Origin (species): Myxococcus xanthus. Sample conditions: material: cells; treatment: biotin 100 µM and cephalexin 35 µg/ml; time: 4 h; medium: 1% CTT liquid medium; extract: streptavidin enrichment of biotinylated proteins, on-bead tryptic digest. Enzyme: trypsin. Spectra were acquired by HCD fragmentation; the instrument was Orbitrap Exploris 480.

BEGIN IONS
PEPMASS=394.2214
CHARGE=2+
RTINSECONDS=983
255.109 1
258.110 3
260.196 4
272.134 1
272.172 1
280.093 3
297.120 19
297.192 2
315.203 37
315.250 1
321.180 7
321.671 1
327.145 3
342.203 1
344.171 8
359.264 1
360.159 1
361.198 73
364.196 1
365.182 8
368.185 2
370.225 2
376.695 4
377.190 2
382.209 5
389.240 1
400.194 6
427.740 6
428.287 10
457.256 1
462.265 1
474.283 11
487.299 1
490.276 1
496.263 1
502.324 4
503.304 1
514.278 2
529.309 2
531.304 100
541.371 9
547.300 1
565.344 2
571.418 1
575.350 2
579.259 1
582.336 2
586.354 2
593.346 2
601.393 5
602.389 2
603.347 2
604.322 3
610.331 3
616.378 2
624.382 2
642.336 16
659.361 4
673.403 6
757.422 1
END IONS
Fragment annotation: 297.192 y3-H2O+; 315.203 y3+; 360.159 b3+; 428.287 y4+; 541.371 y5+
Best hit: DMIIPAK 0.85
Monoisotopic mass: 786.4310 Da; Error: -3.4 ppm; Matched intensity: 14%; Species: Myxococcus xanthus; Observed mass: 786.428 Da